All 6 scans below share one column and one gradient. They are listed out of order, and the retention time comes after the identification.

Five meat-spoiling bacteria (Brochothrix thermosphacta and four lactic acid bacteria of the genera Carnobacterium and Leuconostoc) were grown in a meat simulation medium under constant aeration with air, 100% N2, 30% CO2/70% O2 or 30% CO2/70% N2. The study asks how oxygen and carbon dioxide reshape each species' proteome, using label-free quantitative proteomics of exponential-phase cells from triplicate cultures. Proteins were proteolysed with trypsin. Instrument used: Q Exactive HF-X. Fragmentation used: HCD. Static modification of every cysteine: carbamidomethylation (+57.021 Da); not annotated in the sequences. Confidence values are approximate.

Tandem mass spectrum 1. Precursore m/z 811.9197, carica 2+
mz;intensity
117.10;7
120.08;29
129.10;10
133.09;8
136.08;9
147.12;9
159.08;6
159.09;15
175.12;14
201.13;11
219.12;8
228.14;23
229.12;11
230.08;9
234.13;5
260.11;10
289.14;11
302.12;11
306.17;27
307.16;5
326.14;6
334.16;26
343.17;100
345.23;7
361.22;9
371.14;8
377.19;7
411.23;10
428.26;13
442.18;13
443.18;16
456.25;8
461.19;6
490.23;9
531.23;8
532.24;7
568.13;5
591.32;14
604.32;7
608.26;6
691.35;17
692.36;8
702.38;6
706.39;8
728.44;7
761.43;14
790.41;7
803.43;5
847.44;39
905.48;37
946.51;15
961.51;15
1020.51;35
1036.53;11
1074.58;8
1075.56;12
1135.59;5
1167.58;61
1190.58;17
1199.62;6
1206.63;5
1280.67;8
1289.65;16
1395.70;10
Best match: INDIFN[+0.9840]GSGITESVR (prob. 0.99)
Annotation: [(175.12, "y1"), (361.22, "y3"), (591.32, "y5"), (761.43, "y7"), (905.48, "y9"), (1020.51, "y10"), (1167.58, "y11"), (1280.67, "y12"), (1395.70, "y13"), (228.14, "b2"), (343.17, "b3"), (456.25, "b4"), (326.14, "b3-NH3"), (428.26, "a4"), (201.13, "DI-CO internal"), (229.12, "DI internal"), (230.08, "ND internal"), (120.08, "immonium F")]
Retention time: 52.2 min

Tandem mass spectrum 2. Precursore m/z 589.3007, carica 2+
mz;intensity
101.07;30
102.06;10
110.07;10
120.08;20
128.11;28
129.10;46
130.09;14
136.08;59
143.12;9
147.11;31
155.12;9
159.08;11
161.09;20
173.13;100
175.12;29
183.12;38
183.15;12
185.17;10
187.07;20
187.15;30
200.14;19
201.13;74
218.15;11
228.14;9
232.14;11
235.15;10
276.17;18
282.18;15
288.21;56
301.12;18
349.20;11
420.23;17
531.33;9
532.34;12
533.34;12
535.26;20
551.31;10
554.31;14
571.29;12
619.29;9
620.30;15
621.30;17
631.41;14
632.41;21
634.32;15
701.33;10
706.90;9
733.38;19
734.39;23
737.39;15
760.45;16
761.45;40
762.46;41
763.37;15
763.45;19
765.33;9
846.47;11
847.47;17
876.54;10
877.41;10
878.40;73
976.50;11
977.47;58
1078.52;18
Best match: VTVDEVN[+0.9840]AAMK (prob. 0.98)
Annotation: [(147.11, "y1"), (349.20, "y3"), (420.23, "y4"), (535.26, "y5"), (878.40, "y8"), (977.47, "y9"), (1078.52, "y10"), (201.13, "b2"), (129.10, "y1-H2O"), (130.09, "y1-NH3"), (183.12, "b2-H2O"), (282.18, "b3-H2O"), (173.13, "a2"), (102.06, "immonium E")]
Retention time: 42.1 min

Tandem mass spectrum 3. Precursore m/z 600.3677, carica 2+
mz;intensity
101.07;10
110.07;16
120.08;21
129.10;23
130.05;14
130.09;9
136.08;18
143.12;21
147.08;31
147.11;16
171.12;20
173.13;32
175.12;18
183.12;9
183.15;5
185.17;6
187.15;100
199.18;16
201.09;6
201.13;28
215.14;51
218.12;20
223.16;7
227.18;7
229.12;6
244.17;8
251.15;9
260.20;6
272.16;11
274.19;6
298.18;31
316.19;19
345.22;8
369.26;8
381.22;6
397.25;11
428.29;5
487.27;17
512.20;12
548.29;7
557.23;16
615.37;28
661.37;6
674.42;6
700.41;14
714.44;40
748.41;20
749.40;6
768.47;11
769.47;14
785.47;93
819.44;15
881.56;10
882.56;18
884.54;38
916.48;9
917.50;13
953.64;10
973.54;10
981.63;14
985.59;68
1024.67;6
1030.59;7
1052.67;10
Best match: TLTVAVNNLVR (prob. 0.99)
Annotation: [(175.12, "y1"), (274.19, "y2"), (615.37, "y5"), (714.44, "y6"), (785.47, "y7"), (884.54, "y8"), (985.59, "y9"), (215.14, "b2"), (316.19, "b3"), (298.18, "b3-H2O"), (397.25, "b4-H2O"), (187.15, "a2"), (143.12, "VA-CO internal"), (171.12, "VA internal"), (173.13, "TV-CO internal"), (183.12, "TV-H2O internal"), (201.13, "TV internal"), (272.16, "TVA internal")]
Retention time: 49.7 min

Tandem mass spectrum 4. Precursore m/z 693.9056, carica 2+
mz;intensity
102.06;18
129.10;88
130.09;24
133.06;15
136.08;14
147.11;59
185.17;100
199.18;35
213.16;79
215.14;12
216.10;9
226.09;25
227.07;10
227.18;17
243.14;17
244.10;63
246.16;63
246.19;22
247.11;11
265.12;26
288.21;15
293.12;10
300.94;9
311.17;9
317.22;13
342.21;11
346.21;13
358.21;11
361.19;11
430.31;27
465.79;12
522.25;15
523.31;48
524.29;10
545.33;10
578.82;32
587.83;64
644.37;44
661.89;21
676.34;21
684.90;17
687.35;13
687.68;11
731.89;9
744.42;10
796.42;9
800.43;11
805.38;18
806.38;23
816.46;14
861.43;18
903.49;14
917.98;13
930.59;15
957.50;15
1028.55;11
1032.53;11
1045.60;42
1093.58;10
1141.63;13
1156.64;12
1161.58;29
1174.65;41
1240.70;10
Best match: VLEN[+0.9840]GTKVDIAVK (prob. 0.99)
Annotation: [(147.11, "y1"), (246.19, "y2"), (317.22, "y3"), (430.31, "y4"), (545.33, "y5"), (465.79, "y9²⁺"), (1045.60, "y10"), (523.31, "y10²⁺"), (1174.65, "y11"), (587.83, "y11²⁺"), (644.37, "y12²⁺"), (213.16, "b2"), (342.21, "b3"), (957.50, "b9"), (1141.63, "b11"), (1240.70, "b12"), (129.10, "y1-H2O"), (130.09, "y1-NH3"), (1156.64, "y11-H2O"), (578.82, "y11-H2O²⁺"), (185.17, "a2"), (684.90, "precursor-H2O²⁺"), (215.14, "LE-CO internal"), (243.14, "LE internal"), (102.06, "immonium E")]
Retention time: 40.6 min

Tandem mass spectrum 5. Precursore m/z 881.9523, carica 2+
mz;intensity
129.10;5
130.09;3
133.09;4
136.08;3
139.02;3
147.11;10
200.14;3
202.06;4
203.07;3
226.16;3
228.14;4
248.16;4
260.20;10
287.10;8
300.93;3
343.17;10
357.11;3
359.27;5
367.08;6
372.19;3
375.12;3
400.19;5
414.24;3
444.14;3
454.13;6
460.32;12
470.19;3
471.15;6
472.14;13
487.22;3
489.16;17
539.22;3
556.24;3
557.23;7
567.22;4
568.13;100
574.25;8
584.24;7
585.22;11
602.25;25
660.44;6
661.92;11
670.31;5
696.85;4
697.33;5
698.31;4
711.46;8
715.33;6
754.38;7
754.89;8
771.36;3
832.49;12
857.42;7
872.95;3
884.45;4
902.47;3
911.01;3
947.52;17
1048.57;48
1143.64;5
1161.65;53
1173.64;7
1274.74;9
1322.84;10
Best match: DSN[+0.9840]GNILTDGDTVTVIK (prob. 0.98)
Annotation: [(147.11, "y1"), (260.20, "y2"), (359.27, "y3"), (460.32, "y4"), (660.44, "y6"), (832.49, "y8"), (947.52, "y9"), (1048.57, "y10"), (1161.65, "y11"), (1274.74, "y12"), (203.07, "b2"), (375.12, "b4"), (489.16, "b5"), (602.25, "b6"), (715.33, "b7"), (129.10, "y1-H2O"), (130.09, "y1-NH3"), (1143.64, "y11-H2O"), (357.11, "b4-H2O"), (471.15, "b5-H2O"), (472.14, "b5-NH3"), (584.24, "b6-H2O"), (585.22, "b6-NH3"), (698.31, "b7-NH3"), (574.25, "a6"), (872.95, "precursor-H2O²⁺"), (200.14, "NI-CO internal"), (228.14, "NI internal"), (287.10, "N[+0.9840]GN internal")]
Retention time: 51.6 min

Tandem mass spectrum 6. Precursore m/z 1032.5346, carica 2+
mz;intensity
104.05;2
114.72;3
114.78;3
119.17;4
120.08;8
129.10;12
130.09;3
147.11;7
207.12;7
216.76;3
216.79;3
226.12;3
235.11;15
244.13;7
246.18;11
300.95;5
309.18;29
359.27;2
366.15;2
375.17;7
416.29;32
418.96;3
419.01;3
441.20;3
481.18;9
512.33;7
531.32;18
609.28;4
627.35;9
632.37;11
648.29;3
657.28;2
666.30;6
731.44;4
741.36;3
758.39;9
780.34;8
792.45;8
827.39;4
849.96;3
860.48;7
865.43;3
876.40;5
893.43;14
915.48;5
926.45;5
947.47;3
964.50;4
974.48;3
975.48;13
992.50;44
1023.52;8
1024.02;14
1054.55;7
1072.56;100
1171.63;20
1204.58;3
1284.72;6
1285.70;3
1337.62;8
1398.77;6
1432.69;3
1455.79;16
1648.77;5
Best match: AYMDKGNLVPDEVTN[+0.9840]GIVK (prob. 0.99)
Annotation: [(147.11, "y1"), (246.18, "y2"), (359.27, "y3"), (416.29, "y4"), (531.32, "y5"), (632.37, "y6"), (731.44, "y7"), (860.48, "y8"), (1072.56, "y10"), (1171.63, "y11"), (1284.72, "y12"), (1398.77, "y13"), (1455.79, "y14"), (792.45, "y15²⁺"), (849.96, "y16²⁺"), (915.48, "y17²⁺"), (235.11, "b2"), (366.15, "b3"), (481.18, "b4"), (609.28, "b5"), (666.30, "b6"), (780.34, "b7"), (893.43, "b8"), (992.50, "b9"), (1204.58, "b11"), (1432.69, "b13"), (1648.77, "b15"), (129.10, "y1-H2O"), (130.09, "y1-NH3"), (1054.55, "y10-H2O"), (648.29, "b6-H2O"), (876.40, "b8-NH3"), (974.48, "b9-H2O"), (975.48, "b9-NH3"), (207.12, "a2"), (865.43, "a8"), (964.50, "a9"), (1023.52, "precursor-H2O²⁺"), (1024.02, "precursor-NH3²⁺"), (244.13, "DK internal"), (375.17, "MDK internal"), (441.20, "VPDE internal"), (657.28, "PDEVTN[+0.9840] internal"), (104.05, "immonium M")]
Retention time: 46.2 min